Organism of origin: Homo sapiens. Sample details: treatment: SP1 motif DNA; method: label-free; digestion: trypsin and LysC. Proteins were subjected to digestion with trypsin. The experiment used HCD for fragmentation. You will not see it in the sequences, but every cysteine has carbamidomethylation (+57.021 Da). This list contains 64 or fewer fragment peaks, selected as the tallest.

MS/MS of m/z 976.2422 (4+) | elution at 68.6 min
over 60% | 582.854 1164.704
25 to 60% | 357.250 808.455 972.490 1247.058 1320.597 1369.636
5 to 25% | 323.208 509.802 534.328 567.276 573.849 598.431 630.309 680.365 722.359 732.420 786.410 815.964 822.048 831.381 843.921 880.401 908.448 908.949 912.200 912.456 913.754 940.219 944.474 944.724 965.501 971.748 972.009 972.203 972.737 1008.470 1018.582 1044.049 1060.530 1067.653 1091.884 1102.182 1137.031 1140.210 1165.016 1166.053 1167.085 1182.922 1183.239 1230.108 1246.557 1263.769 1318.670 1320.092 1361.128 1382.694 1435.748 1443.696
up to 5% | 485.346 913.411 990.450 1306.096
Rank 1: KEKEN[Deamidated]GFSSPPQIKDEPEDDGYFVPPKEDIKPLK
Confidence in the match: 0.90
Mods: deamidation on N5
Monoisotopic mass: 3900.9309 Da
Mass error: +2.2 ppm
Matched intensity: 68%
Organism: Homo sapiens
Neutral mass: 3900.940 Da
Assigned peaks: 323.208 -> internal-PPK, 357.250 -> y3, 485.346 -> y4, 534.328 -> y9 2+, 567.276 -> internal-PPKED, 573.849 -> y10-H2O 2+, 582.854 -> y10 2+, 598.431 -> y5, 630.309 -> b5, 680.365 -> internal-PPKEDI, 722.359 -> b13 2+, 786.410 -> b14 2+, 815.964 -> y14 2+, 831.381 -> b22 3+, 843.921 -> b15 2+, 880.401 -> b23 3+, 908.448 -> b16 2+, 908.949 -> b16 2+ iso1, 913.411 -> b24 3+, 965.501 -> y25 3+, 971.748 -> prec-H2O 4+, 990.450 -> b9-H2O, 1008.470 -> b9, 1044.049 -> y18 2+, 1067.653 -> y9, 1102.182 -> b29 3+, 1164.704 -> y10, 1165.016 -> b21 2+, 1230.108 -> y21 2+, 1246.557 -> b22 2+, 1247.058 -> b22 2+ iso1, 1263.769 -> y11, 1320.092 -> b23 2+, 1320.597 -> b23 2+ iso1, 1361.128 -> b24-NH3 2+, 1369.636 -> b24 2+, 1443.696 -> b13